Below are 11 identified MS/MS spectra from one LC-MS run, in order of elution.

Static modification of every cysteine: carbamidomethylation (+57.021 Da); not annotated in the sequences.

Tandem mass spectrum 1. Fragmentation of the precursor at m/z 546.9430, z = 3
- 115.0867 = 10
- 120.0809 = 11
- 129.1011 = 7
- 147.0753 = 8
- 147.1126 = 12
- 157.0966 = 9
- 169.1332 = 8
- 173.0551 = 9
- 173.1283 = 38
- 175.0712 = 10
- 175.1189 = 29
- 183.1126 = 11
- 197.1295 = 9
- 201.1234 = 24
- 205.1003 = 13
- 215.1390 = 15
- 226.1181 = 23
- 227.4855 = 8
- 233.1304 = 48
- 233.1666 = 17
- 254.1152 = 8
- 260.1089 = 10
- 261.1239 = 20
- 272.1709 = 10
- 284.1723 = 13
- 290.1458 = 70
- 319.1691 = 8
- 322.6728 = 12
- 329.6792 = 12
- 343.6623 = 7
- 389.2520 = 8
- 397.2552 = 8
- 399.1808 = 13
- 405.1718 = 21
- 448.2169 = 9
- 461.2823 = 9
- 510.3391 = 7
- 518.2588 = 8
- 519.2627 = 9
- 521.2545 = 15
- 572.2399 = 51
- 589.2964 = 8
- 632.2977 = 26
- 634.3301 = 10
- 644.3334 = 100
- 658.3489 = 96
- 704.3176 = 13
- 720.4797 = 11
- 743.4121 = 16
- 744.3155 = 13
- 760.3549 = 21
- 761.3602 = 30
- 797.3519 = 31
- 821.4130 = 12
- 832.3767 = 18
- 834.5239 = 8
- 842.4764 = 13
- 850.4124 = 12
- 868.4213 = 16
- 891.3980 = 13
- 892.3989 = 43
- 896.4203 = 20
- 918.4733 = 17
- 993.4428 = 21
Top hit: DRDGQPQVVPVEGSR, 99%
Molecular formula: C67H111N23O25 | Intensity explained: 26% | Bonds covered: 7 of 14 | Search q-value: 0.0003 | Stretches of unproven order: D1-Q5, P6-Q7, P10-V11, G13-S14
Assignments: y(1) at 175.1189, y(3) at 319.1691, y(6)(2+) at 322.6728, b(7)(2+) at 399.1808, y(4) at 448.2169, b(5) at 572.2399, y(6) at 644.3334, y(7) at 743.4121, b(7) at 797.3519, y(8) at 842.4764, a(8) at 868.4213, b(8) at 896.4203
Likely co-fragmented peptide: GDSGGPLIIHK/2 at m/z 547.30, with y(1) at 147.1126, b(2) at 173.0551, y(2) at 284.1723, y(3) at 397.2552, y(4) at 510.3391, y(6) at 720.4797, y(8) at 834.5239

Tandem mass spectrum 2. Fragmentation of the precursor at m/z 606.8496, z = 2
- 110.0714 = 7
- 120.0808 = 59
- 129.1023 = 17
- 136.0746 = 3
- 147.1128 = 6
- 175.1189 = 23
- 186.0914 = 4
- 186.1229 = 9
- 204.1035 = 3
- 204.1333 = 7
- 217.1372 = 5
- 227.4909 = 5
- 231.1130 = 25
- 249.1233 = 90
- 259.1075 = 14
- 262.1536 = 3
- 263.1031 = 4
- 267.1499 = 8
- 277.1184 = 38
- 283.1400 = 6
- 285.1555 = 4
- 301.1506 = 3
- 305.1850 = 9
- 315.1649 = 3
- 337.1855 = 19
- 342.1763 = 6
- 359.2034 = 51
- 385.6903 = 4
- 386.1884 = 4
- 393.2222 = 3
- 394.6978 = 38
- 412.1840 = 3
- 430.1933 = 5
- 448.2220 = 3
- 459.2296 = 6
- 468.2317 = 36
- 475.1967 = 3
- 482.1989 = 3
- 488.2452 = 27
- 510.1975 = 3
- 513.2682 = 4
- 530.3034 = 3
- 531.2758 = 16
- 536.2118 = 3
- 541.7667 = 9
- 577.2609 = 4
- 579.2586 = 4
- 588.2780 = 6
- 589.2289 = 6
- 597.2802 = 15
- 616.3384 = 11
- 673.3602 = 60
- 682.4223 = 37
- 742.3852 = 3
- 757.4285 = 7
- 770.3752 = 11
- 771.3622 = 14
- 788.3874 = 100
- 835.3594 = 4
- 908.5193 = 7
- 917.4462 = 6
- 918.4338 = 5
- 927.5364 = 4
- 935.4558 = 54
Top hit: RVVIVDPETGK, 90%
Molecular formula: C53H93N15O17 | Intensity explained: 11% | Bonds covered: 4 of 10 | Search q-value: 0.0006 | Stretches of unproven order: R1-D6, P7-E8
Assignments: y(1)-H2O at 129.1023, y(1) at 147.1128, y(2)-H2O at 186.1229, y(2) at 204.1333, y(3) at 305.1850, y(5)-H2O at 513.2682, y(5) at 531.2758, b(6) at 682.4223, b(8) at 908.5193

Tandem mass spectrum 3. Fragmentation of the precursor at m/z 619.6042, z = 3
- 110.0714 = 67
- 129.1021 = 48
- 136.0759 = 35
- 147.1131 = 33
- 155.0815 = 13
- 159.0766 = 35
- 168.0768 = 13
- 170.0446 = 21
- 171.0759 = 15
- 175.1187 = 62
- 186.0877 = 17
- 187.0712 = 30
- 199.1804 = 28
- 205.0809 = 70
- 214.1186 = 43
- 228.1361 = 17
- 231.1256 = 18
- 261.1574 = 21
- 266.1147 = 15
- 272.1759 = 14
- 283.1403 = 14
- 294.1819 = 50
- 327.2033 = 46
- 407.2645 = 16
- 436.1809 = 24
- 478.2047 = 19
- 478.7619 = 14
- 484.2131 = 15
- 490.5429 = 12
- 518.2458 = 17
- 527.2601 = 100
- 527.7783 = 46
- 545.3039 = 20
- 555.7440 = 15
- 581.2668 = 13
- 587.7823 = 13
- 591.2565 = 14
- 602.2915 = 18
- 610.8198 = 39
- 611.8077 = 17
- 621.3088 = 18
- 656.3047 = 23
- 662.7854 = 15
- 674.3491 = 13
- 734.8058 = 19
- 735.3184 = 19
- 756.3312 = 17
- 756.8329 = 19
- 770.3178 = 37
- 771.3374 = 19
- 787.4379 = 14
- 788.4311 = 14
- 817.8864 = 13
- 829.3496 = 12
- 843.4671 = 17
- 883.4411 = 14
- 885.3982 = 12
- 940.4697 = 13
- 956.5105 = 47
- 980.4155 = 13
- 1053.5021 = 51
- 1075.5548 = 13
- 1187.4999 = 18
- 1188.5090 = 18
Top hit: DDKHGGYEDAVHSGALDA, 90%
Molecular formula: C77H113N23O31 | Intensity explained: 22% | Bonds covered: 6 of 17 | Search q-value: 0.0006 | Stretches of unproven order: D2-V11, S13-G14, D17-A18
Assignments: immonium H at 110.0714, immonium Y at 136.0759, b(3)-H2O(2+) at 171.0759, y(2)-H2O at 187.0712, y(2) at 205.0809, b(4)-H2O at 478.2047, y(17)(3+) at 581.2668, b(12)(2+) at 662.7854, b(14)(2+) at 734.8058, b(15)(2+) at 770.3178, b(11) at 1187.4999, b(11) M+1 at 1188.5090

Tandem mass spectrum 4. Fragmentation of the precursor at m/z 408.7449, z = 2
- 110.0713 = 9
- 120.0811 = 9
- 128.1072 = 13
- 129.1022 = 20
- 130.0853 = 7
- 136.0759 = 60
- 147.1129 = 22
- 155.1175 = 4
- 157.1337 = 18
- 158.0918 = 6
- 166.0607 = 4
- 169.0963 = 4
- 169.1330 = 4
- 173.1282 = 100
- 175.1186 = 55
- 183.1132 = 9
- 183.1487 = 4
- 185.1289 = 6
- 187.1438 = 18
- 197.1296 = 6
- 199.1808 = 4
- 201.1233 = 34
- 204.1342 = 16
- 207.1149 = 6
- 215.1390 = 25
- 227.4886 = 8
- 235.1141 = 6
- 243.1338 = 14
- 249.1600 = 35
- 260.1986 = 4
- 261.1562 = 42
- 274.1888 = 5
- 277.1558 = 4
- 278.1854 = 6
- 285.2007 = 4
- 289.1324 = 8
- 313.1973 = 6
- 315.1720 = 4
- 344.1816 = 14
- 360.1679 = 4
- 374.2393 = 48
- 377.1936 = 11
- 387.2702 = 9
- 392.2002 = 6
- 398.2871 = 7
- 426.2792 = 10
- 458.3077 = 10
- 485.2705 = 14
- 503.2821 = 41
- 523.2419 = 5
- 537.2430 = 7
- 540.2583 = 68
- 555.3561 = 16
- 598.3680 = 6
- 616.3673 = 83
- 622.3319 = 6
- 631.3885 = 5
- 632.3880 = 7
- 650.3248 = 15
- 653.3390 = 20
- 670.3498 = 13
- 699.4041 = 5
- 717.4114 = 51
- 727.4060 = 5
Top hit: VTLELGGK, 99%
Molecular formula: C36H65N9O12 | Intensity explained: 52% | Bonds covered: 7 of 7 | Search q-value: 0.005 | Stretches of unproven order: none
Assignments: y(1)-H2O at 129.1022, y(1)-NH3 at 130.0853, y(1) at 147.1129, a(2) at 173.1282, b(2)-H2O at 183.1132, TL-CO internal at 187.1438, TL-H2O internal at 197.1296, b(2) at 201.1233, y(2) at 204.1342, TL internal at 215.1390, LE internal at 243.1338, y(3) at 261.1562, TLE internal at 344.1816, y(4) at 374.2393, y(5)-H2O at 485.2705, y(5) at 503.2821, y(6) at 616.3673, y(7)-H2O at 699.4041, y(7) at 717.4114

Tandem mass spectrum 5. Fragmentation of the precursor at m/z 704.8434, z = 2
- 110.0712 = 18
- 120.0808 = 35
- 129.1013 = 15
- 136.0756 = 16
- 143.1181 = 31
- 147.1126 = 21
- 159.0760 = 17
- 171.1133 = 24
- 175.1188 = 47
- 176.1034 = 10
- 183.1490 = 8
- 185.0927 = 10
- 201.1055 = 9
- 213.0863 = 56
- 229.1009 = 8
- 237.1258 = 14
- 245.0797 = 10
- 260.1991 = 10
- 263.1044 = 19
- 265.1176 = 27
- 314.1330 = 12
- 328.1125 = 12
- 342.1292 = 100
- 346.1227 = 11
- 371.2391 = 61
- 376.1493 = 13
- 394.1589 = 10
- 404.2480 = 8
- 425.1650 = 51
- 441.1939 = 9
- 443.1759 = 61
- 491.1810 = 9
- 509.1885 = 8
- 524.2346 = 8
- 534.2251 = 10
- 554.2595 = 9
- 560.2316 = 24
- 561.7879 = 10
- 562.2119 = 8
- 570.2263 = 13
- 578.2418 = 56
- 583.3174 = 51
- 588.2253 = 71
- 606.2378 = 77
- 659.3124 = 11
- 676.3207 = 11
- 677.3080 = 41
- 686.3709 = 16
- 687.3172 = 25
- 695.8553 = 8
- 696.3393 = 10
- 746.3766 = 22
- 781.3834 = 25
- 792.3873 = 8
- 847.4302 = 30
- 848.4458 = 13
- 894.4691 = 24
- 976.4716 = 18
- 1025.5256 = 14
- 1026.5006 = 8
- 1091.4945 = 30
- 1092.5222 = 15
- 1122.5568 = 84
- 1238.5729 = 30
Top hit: AVFDETYPDPVR, 98%
Molecular formula: C64H93N15O21 | Intensity explained: 29% | Bonds covered: 8 of 11 | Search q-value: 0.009 | Stretches of unproven order: A1-V2, P8-D9, P10-V11
Assignments: immonium F at 120.0808, immonium Y at 136.0756, a(2) at 143.1181, b(2) at 171.1133, y(1) at 175.1188, DET-H2O internal at 328.1125, DET internal at 346.1227, y(3) at 371.2391, YPD internal at 376.1493, ETY internal at 394.1589, DETY internal at 509.1885, y(5) at 583.3174, y(6) at 746.3766, y(7) at 847.4302, y(8) at 976.4716, y(9) at 1091.4945, y(10) at 1238.5729
Likely co-fragmented peptide: TGQPMINLYTDR/2 at m/z 704.85, with b(2) at 159.0760, y(4) at 554.2595, y(6) at 781.3834, y(7) at 894.4691, y(9) at 1122.5568

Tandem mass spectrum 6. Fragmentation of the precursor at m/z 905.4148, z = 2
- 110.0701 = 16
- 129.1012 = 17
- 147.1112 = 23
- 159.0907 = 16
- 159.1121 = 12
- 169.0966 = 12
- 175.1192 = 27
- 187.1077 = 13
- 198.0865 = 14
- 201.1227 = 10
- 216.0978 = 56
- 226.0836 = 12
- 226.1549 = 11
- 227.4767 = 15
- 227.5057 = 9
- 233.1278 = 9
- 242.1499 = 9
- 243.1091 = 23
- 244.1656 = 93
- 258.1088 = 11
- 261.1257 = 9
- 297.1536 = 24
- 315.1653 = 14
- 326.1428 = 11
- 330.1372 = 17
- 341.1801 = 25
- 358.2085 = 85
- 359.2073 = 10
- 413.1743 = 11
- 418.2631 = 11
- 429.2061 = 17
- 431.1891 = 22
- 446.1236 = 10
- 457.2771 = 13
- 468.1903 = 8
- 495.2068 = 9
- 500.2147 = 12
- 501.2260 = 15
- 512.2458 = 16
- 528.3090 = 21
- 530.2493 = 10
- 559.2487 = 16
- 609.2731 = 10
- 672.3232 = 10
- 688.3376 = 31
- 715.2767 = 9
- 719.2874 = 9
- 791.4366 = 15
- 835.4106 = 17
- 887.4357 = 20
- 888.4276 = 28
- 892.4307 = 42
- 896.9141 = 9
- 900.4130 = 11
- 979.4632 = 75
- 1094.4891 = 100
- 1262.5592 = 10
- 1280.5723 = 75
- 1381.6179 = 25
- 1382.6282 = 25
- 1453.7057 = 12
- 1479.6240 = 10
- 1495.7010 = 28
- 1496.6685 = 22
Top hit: VSQNTWDSGFCAVNPK, 99%
Molecular formula: C78H116N22O26S | Intensity explained: 69% | Bonds covered: 14 of 15 | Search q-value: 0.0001 | Stretches of unproven order: V1-S2
Assignments: y(1)-H2O at 129.1012, y(1) at 147.1112, immonium W at 159.0907, a(2) at 159.1121, b(2)-H2O at 169.0966, b(2) at 187.1077, SQ-H2O internal at 198.0865, SQ internal at 216.0978, y(2)-H2O at 226.1549, QN internal at 243.1091, y(2) at 244.1656, b(3)-H2O at 297.1536, b(3) at 315.1653, SQN internal at 330.1372, y(3)-NH3 at 341.1801, y(3) at 358.2085, b(4) at 429.2061, SQNT internal at 431.1891, y(4) at 457.2771, b(5)-H2O at 512.2458, y(5) at 528.3090, b(5) at 530.2493, y(6) at 688.3376, y(7) at 835.4106, y(8) at 892.4307, p-NH3(2+) at 896.9141, y(9) at 979.4632, y(10) at 1094.4891, y(11)-H2O at 1262.5592, y(11) at 1280.5723, y(12) at 1381.6179, y(12) M+1 at 1382.6282

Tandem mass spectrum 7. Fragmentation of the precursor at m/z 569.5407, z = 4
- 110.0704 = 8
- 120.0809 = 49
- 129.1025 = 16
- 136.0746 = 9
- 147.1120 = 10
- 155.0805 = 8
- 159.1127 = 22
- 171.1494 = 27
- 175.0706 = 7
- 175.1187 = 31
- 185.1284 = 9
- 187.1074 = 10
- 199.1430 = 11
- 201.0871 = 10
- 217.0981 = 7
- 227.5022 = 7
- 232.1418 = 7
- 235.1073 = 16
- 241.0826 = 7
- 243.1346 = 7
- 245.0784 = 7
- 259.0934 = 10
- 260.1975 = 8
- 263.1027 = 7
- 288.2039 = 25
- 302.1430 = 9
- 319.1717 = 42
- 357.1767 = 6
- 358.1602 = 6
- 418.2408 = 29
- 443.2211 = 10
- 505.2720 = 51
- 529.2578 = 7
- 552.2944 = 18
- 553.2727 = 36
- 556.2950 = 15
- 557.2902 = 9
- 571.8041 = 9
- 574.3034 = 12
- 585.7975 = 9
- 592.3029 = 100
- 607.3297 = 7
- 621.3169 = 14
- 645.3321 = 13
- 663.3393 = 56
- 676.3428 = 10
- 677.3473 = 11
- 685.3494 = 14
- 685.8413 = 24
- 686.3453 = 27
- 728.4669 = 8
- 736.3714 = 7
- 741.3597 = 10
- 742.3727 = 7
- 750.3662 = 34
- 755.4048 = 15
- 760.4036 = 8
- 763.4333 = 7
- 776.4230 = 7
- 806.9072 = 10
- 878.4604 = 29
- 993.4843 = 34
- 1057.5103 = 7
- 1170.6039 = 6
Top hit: KQADLEKDELAEELASSVSGR, 99%
Molecular formula: C94H159N27O38 | Intensity explained: 66% | Bonds covered: 14 of 20 | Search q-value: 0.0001 | Stretches of unproven order: K1-D4, L5-E6, K7-E9
Assignments: b(2)-H2O(2+) at 120.0809, SV-CO internal at 159.1127, SS internal at 175.0706, y(1) at 175.1187, LA internal at 185.1284, SV internal at 187.1074, AE internal at 201.0871, y(2) at 232.1418, EE-H2O internal at 241.0826, LE internal at 243.1346, DE internal at 245.0784, EE internal at 259.0934, y(3)-NH3 at 302.1430, y(3) at 319.1717, DLE internal at 358.1602, y(4) at 418.2408, b(4) at 443.2211, y(5) at 505.2720, b(9)(2+) at 529.2578, y(11)(2+) at 553.2727, y(6)-H2O at 574.3034, b(10)(2+) at 585.7975, y(6) at 592.3029, b(11)(2+) at 621.3169, y(7)-H2O at 645.3321, y(7) at 663.3393, b(6) at 685.3494, b(12)(2+) at 685.8413, b(12)(2+) M+1 at 686.3453, b(13)-H2O(2+) at 741.3597, b(13)(2+) at 750.3662, y(8) at 776.4230, b(14)(2+) at 806.9072, b(9) at 1057.5103, b(10) at 1170.6039

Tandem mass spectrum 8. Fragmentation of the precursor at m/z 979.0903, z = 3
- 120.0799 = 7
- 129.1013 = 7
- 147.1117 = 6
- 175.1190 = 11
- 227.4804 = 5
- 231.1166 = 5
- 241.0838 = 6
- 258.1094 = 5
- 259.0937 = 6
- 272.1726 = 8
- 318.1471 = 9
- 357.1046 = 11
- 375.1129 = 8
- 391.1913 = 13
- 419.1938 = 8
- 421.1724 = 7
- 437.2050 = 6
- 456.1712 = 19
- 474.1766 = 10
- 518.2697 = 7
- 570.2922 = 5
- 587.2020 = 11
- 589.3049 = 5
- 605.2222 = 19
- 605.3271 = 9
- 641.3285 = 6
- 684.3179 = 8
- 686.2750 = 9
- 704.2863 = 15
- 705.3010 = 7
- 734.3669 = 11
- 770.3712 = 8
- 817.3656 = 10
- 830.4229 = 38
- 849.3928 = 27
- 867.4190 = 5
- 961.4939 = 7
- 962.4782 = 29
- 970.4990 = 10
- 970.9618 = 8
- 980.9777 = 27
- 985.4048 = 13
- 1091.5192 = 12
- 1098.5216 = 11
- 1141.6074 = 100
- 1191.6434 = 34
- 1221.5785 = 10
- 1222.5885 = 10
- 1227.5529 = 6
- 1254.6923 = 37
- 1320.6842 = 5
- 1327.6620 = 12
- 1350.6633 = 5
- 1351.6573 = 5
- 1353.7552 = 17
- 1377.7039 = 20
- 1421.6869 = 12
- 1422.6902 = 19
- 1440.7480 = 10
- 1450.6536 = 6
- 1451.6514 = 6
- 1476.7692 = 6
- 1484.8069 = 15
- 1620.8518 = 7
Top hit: GDAEKPEEELEEEDDEELDETLSER, 90%
Molecular formula: C118H183N29O58 | Intensity explained: 15% | Bonds covered: 8 of 24 | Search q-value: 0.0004 | Stretches of unproven order: G1-E9, L10-E16, T21-L22, S23-E24
Assignments: y(1) at 175.1190, y(3) at 391.1913, y(5) at 605.3271, y(6) at 734.3669, y(7) at 849.3928, y(8) at 962.4782, b(9) at 985.4048, y(9) at 1091.5192

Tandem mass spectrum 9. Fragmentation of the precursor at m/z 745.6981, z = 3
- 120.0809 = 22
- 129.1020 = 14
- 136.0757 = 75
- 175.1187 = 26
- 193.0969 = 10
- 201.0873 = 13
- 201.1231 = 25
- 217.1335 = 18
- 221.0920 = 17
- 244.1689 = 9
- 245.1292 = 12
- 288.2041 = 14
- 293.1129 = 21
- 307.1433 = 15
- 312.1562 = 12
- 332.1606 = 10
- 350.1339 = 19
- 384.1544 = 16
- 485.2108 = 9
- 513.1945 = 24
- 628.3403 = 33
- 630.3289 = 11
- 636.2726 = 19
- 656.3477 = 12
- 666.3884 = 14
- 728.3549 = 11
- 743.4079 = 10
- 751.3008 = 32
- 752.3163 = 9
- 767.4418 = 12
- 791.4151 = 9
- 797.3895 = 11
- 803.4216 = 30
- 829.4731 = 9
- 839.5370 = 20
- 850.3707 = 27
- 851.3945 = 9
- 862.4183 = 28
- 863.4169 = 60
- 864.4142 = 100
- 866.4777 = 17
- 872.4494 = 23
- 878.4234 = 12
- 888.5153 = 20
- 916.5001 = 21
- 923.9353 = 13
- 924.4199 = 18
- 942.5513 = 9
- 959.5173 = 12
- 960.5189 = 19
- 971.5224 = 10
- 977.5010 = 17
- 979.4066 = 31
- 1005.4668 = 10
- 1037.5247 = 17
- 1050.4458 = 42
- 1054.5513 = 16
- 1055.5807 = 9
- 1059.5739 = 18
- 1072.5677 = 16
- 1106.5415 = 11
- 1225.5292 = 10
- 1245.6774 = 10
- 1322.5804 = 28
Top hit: KEFPGLAEVTIAEVDCTAER, 99%
Molecular formula: C96H155N25O34S | Intensity explained: 23% | Bonds covered: 10 of 19 | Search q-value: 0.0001 | Stretches of unproven order: K1-A7, C16-E19
Assignments: immonium F at 120.0809, y(1) at 175.1187, y(5) at 636.2726, b(7) at 743.4079, y(6) at 751.3008, b(15)-H2O(2+) at 791.4151, y(7) at 850.3707, b(8) at 872.4494, b(9) at 971.5224, y(8) at 979.4066, y(9) at 1050.4458, b(10)-H2O at 1054.5513, b(10) at 1072.5677

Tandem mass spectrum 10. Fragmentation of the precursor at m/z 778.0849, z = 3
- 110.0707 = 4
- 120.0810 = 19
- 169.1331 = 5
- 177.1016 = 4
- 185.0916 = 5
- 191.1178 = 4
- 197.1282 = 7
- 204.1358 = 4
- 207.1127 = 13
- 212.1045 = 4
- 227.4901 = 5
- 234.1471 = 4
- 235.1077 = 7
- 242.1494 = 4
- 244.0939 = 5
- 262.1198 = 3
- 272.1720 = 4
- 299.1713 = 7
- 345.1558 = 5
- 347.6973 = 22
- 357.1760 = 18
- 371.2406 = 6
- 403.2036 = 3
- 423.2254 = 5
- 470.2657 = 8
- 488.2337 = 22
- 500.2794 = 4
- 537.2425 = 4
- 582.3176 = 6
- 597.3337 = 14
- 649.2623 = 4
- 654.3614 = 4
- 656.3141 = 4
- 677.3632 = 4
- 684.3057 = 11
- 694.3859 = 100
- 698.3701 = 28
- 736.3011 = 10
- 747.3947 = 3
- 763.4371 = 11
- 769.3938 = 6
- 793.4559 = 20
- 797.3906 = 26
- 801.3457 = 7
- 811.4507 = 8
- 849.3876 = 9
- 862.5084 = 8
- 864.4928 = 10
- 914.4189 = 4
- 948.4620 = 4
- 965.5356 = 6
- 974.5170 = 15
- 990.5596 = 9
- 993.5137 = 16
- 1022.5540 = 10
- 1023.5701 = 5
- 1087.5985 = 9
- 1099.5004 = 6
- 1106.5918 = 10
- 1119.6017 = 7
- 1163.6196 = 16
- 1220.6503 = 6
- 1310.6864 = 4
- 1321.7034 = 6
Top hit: LNDGHFIPVLGFGTAVPPEVPR, 99%
Molecular formula: C109H166N28O29 | Intensity explained: 57% | Bonds covered: 15 of 21 | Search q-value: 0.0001 | Stretches of unproven order: L1-H5, P8-V9, P21-R22
Assignments: immonium H at 110.0707, immonium F at 120.0810, PV-CO internal at 169.1331, PV internal at 197.1282, GFG internal at 262.1198, y(2) at 272.1720, y(5)(2+) at 299.1713, y(6)(2+) at 347.6973, y(3) at 371.2406, VPPE internal at 423.2254, y(4) at 500.2794, b(5) at 537.2425, b(11)(2+) at 582.3176, y(5) at 597.3337, a(6) at 656.3141, y(6)-NH3 at 677.3632, b(6) at 684.3057, y(6) at 694.3859, a(7) at 769.3938, y(7) at 793.4559, b(7) at 797.3906, y(8) at 864.4928, y(9) at 965.5356, b(9) at 993.5137, y(10) at 1022.5540, b(10) at 1106.5918, b(11) at 1163.6196, b(12) at 1310.6864, y(13)-H2O at 1321.7034
Likely co-fragmented peptide: LDQLIYIPLPDEK/2 at m/z 778.94, with b(3) at 357.1760, y(4) at 488.2337, y(6) at 698.3701, y(7) at 811.4507, y(8) at 974.5170, y(9) at 1087.5985

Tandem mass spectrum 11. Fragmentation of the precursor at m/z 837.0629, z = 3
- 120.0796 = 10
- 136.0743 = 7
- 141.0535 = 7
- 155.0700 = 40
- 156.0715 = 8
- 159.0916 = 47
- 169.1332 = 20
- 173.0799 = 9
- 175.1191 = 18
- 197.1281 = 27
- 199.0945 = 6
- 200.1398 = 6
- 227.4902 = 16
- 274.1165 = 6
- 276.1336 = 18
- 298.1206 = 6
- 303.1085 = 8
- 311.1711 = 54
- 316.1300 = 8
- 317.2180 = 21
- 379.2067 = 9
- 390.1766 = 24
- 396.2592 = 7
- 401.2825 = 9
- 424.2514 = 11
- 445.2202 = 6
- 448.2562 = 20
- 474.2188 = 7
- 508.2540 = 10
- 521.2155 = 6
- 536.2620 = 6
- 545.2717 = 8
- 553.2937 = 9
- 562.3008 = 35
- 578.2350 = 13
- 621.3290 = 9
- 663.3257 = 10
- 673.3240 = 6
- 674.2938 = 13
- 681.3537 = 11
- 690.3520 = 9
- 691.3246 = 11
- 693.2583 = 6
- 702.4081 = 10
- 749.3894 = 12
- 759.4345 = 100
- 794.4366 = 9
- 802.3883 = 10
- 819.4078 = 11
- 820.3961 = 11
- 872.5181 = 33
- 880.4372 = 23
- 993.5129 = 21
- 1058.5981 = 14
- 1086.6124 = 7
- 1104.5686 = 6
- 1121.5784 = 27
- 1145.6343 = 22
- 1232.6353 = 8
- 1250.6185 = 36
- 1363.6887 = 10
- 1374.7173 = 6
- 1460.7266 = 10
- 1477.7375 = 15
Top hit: WDNNYADGISPMSWIGSVDILR, 90%
Molecular formula: C112H165N29O35S | Intensity explained: 29% | Bonds covered: 8 of 21 | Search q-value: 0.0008 | Stretches of unproven order: W1-Y5, A6-M12, S17-D19
Assignments: immonium Y at 136.0743, immonium W at 159.0916, y(1) at 175.1191, a(2) at 274.1165, SPM-H2O internal at 298.1206, SPM internal at 316.1300, y(3) at 401.2825, b(5) at 693.2583, y(6) at 702.4081, y(7) at 759.4345, y(8) at 872.5181, y(9) at 1058.5981, y(10) at 1145.6343

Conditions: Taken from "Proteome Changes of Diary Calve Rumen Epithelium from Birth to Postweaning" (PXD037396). Sample from Bos taurus. Sample details: strain: Holstein; material: rumen epithelium. The proteins underwent trypsin digestion. Recorded with HCD fragmentation (instrument: Q Exactive HF).